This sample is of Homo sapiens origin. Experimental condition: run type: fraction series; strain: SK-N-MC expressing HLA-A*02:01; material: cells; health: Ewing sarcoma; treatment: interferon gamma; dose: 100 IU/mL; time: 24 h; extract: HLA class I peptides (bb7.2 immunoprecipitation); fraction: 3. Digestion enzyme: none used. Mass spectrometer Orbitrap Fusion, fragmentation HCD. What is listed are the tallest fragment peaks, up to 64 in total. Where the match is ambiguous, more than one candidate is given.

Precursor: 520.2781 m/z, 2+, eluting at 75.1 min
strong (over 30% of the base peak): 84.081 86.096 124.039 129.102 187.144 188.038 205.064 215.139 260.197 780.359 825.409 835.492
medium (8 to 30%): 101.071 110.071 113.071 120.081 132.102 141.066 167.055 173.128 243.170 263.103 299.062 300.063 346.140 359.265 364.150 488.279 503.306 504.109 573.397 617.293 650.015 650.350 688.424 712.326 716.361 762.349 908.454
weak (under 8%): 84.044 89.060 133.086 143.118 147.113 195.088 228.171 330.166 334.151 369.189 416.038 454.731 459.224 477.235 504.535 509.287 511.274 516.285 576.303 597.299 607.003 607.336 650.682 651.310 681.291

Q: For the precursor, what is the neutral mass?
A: 1038.542 Da. Working: subtract the proton mass 1.00728 from the m/z, then multiply by 2.

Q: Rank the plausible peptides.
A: GM(ox)FDTLVKI (prob. 99%)

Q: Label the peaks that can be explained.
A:
260.20 → y2
86.10 → imm(L/I)
835.49 → y7
84.08 → imm(K-NH3)
780.36 → b7
205.06 → b2
488.28 → p-CH4SO 2+
132.10 → y1
364.15 → internal FDT
120.08 → imm(F)
688.42 → y6
141.07 → b2-CH4SO
346.14 → internal FDT-H2O
359.27 → y3
716.36 → b7-CH4SO
762.35 → b7-H2O
573.40 → y5
243.17 → y2-NH3
908.45 → b8
617.29 → b6-CH4SO
477.24 → internal FDTL
454.73 → b8 2+
681.29 → b6
330.17 → internal DTL
511.27 → p-H2O 2+
Further peaks fit a co-eluting peptide: TILDDIGHGV (2+), giving b2 215.14, y4 369.19, y6 597.30, y7 712.33, y8 825.41